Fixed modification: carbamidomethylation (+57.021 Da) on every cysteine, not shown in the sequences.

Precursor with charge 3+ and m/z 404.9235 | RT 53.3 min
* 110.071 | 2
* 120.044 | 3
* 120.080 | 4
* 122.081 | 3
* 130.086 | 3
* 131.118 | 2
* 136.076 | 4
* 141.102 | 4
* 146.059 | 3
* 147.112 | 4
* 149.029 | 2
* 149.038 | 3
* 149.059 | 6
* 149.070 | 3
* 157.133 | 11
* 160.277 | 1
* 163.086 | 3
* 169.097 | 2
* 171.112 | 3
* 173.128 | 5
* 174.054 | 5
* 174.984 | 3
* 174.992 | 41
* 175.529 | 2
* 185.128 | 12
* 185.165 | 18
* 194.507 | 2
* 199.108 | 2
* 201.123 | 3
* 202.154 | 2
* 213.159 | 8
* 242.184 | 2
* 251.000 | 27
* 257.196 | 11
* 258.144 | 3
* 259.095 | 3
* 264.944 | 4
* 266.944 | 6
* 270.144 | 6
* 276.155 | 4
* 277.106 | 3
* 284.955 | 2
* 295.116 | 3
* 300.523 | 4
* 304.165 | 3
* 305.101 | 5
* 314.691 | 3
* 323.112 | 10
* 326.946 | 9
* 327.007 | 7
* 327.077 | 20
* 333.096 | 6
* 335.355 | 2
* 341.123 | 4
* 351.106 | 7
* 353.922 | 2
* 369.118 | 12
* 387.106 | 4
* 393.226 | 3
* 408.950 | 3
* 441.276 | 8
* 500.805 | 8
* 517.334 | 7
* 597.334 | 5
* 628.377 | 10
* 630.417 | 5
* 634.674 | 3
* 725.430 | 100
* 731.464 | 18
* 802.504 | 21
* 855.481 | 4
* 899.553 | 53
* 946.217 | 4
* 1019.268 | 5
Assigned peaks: 130.086: y1-NH3; 147.112: y1; 185.165: a2; 213.159: b2; 258.144: y2-H2O; 270.144: internal TPA; 276.155: y2; 300.523: y8+++; 441.276: y8-H2O++; 500.805: y9++; 517.334: y4; 630.417: y5; 731.464: y6; 802.504: y7; 899.553: y8
Leading candidate: IVTPATILKEK
Confidence: 99%
Modifications: none | Calculated monoisotopic mass: 1211.7489 Da | Explained intensity: 28% | Bonds covered: 8 of 10 | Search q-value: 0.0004 | Source protein: Branched-chain-amino-acid aminotransferase, cytosolic (BCAT1, P54687) | Location: 31-41 | Order not shown by the fragments: I1-V2, L8-K9

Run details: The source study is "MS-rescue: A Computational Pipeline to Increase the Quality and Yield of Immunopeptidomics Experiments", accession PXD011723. The biological material was derived from Homo sapiens. The sample: strain: Jurkat; material: cells; health: T-cell acute lymphoblastic leukemia; treatment: lysis with sodium deoxycholate; dose: 0.25% (w/v); extract: HLA class I immunoprecipitation (W6/32); fraction: pooled even fractions. Measurement was carried out with no protease digestion. MS/MS acquired on Orbitrap Fusion Lumos.